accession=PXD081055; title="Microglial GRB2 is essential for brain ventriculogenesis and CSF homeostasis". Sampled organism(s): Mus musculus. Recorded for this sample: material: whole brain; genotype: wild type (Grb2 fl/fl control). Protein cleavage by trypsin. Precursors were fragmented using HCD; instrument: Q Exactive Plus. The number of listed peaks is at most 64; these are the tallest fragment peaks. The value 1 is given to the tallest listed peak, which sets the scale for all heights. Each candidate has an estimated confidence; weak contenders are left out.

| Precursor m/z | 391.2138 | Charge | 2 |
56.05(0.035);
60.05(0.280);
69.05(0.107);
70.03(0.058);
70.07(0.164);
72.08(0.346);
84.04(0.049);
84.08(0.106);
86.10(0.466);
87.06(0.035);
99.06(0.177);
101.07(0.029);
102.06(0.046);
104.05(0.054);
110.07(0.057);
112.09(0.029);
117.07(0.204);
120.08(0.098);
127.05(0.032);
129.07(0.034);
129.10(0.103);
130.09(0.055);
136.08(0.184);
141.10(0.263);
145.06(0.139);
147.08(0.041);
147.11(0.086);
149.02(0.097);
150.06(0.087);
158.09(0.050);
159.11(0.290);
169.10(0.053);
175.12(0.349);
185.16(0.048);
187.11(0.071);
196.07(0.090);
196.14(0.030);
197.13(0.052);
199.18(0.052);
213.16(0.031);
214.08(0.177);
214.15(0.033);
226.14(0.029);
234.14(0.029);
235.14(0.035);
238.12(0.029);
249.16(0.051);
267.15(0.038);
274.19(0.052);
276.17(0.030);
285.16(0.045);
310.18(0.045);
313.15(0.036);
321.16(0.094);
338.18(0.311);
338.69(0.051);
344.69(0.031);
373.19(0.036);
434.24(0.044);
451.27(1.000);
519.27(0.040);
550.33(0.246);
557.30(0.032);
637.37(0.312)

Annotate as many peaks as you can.
175.12 -> y1 +R, 338.18 -> y2 +Y, 451.27 -> y3 +L, 550.33 -> y4 +V, 637.37 -> y5 +S, 145.06 -> b2 +GS, 158.09 -> y1-17, 321.16 -> y2-17, 434.24 -> y3-17, 310.18 -> y5-18(2+), 127.05 -> b2-18, 214.08 -> b3-18, 313.15 -> b4-18, 117.07 -> a2, 159.11 -> internal-SV-28, 169.10 -> internal-SV-18, 185.16 -> internal-VL-28, 187.11 -> internal-SV, 213.16 -> internal-VL, 60.05 -> S immonium, 72.08 -> V immonium, 86.10 -> L/I immonium, 112.09 -> R-17 immonium, 136.08 -> Y immonium

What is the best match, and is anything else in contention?
GSSVLYR (near certain)

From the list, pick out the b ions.
b2.

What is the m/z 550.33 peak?
The ion at m/z 550.33 is y4, corresponding to the last 4 residues (VLYR), charge 1+.

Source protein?
Receptor expression-enhancing protein 2 (Reep2, Q8VCD6), residues 83 to 89.

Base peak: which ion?
The peak at m/z 451.27 is y3: the last 3 residues (LYR), charge 1+.